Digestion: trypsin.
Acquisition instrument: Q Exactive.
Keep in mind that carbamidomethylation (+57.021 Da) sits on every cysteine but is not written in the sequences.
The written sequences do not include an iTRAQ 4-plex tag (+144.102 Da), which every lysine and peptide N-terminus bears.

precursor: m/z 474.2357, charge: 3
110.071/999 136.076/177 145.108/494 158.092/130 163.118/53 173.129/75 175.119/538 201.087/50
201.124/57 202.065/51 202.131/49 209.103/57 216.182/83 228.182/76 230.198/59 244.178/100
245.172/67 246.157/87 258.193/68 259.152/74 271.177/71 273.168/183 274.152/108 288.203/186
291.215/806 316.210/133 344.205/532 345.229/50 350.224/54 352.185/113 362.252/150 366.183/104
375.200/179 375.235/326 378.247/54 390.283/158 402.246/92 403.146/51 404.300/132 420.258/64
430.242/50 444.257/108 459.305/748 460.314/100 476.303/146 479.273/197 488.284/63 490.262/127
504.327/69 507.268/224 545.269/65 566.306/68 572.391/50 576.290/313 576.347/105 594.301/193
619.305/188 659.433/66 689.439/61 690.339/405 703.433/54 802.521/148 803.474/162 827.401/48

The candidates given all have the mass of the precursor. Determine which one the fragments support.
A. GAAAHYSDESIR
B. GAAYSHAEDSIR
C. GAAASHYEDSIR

B
The b and y ions that match come to 7 for A, 13 for B and 8 for C.

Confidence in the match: near certain
Fragment annotation: 110.071 [immonium H] | 175.119 [y1] | 344.205 [b3] | 145.108 [intact tag] | 690.339 [y6] | 375.235 [y3] | 576.290 [b5-H2O] | 507.268 [b4] | 479.273 [a4] | 594.301 [b5] | 619.305 [y5] | 288.203 [y2] | 273.168 [b2] | 136.076 [immonium Y] | 316.210 [a3] | 158.092 [y1-NH3] | 490.262 [y4] | 366.183 [b6^2+] | 173.129 [int(SI-CO)] | 271.177 [y2-NH3] | 566.306 [a5] | 245.172 [a2] | 201.124 [int(SI)] | 209.103 [int(HA)] | 403.146 [int(AEDS)] | 201.087 [int(AE)] | 202.131 [b1] | 827.401 [y7]